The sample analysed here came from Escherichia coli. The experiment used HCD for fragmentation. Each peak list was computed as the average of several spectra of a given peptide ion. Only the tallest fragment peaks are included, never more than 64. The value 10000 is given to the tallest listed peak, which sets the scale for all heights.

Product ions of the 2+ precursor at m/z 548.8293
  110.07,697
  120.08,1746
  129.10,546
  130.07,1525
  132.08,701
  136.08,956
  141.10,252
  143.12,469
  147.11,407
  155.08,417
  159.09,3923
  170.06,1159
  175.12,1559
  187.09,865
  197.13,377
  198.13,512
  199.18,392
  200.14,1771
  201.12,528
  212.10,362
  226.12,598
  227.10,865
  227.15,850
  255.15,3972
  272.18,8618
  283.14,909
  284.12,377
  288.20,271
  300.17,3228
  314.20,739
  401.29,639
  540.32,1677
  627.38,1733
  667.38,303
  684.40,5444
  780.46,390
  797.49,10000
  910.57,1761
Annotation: 155.08 -> int GP, 159.09 -> immonium W, 175.12 -> y1, 227.10 -> int PE, 272.18 -> a2, 284.12 -> int GPE, 288.20 -> y2, 300.17 -> b2, 314.20 -> y5(2+), 401.29 -> y3, 540.32 -> prec-NH3(2+), 627.38 -> y5, 667.38 -> y6-NH3, 684.40 -> y6, 780.46 -> y7-NH3, 797.49 -> y7, 910.57 -> y8
Leading candidate: WLLGPELLR
Match probability: 0.99
Close rivals: none in contention
Theoretical neutral mass: 1095.6441 Da
Share of listed intensity explained: 68%
Backbone bonds with an ion: 7 of 8
Residues the ladder does not order: P5-E6